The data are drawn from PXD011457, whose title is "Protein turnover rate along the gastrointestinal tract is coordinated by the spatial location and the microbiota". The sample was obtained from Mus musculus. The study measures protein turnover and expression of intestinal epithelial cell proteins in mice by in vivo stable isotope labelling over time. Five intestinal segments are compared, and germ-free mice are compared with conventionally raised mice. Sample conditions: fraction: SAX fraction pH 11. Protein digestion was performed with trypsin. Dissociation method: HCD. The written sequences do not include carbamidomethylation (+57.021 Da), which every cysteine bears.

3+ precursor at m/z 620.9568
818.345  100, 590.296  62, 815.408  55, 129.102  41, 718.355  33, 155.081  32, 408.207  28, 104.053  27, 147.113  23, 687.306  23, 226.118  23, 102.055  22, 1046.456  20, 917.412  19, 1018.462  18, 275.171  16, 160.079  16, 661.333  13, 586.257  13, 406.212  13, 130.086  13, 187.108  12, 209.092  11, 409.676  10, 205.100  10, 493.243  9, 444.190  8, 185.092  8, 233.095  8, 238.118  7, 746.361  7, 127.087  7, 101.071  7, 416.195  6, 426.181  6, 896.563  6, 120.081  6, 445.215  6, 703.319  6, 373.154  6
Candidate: MTARDQDVEPGAPSMGAK
Chance of being right: 99%
Molecular formula: C75H125N23O28S2
Calculated mass: 1859.8506 Da
Share of listed intensity explained: 85%
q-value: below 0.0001
Protein match: Bifunctional glutamate/proline--tRNA ligase (Eprs1, Q8CGC7)
Protein positions: 1460-1477
Order taken from the database: M1-T2, A3-Q6, G16-A17
Ion assignments: 147.113: y1 | 275.171: y3 | 406.212: y4 | 493.243: y5 | 590.296: y6 | 661.333: y7 | 718.355: y8 | 815.408: y9 | 408.207: y9^2+ | 233.095: b2 | 703.319: b6 | 818.345: b7 | 409.676: b7^2+ | 917.412: b8 | 1046.456: b9 | 129.102: y1-18 | 130.086: y1-17 | 238.118: y5-18^2+ | 205.100: a2 | 1018.462: a9 | 127.087: PG-28 internal | 155.081: PG internal | 185.092: PS internal | 226.118: PGA internal | 373.154: PSMG internal | 444.190: PSMGA internal | 101.071: Imm-Q | 102.055: Imm-E | 104.053: Imm-M